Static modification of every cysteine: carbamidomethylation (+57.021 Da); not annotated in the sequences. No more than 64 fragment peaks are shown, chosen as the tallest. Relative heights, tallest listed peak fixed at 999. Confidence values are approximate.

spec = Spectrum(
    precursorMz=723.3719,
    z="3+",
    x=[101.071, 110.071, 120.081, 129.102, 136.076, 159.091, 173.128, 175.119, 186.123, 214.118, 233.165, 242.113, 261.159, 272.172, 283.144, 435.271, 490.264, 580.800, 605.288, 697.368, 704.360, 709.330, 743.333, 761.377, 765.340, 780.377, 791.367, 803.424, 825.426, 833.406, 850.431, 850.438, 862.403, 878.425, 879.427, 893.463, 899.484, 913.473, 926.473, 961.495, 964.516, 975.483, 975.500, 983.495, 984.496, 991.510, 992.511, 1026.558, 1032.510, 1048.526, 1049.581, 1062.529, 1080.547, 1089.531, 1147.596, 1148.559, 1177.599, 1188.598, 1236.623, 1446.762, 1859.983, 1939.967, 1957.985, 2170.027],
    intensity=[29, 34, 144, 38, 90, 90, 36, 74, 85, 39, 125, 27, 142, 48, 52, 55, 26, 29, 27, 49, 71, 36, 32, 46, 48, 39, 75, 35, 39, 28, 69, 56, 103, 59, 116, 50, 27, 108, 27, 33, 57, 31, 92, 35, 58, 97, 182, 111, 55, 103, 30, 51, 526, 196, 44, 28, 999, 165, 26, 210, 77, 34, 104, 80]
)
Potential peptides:
#1 WQQHQGLLPPGTQFDLFR, probability 0.99
Modifications: none; Theoretical neutral mass: 2167.0963 Da; Cleavages seen: 10 of 17
Peak annotations:
1177.599: y10
1080.547: y9
120.081: immonium F
261.159: int(LF)
233.165: int(LF-CO)
991.510: b8
159.091: immonium W
175.119: y1
850.431: a7
878.425: b7
435.271: y3
1062.529: y9-H2O
697.368: y5
765.340: b6
825.426: y6
983.495: y8
110.071: immonium H
101.071: immonium Q
926.473: y7

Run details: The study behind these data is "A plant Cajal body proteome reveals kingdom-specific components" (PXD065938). The analysed material came from Nicotiana benthamiana. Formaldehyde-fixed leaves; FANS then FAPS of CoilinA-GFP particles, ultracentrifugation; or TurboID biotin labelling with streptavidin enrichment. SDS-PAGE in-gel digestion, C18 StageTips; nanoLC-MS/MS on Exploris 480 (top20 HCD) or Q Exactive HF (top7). Experimental condition: material: leaf nuclear fractions and isolated Cajal bodies; extract: fluorescence-activated sorted nuclei and particles, crosslink reversed; method: label-free, Orbitrap Exploris 480, top20 HCD; pooled peak list. Digestion: trypsin. The software merged each recognised isotope cluster into one peak at charge 1.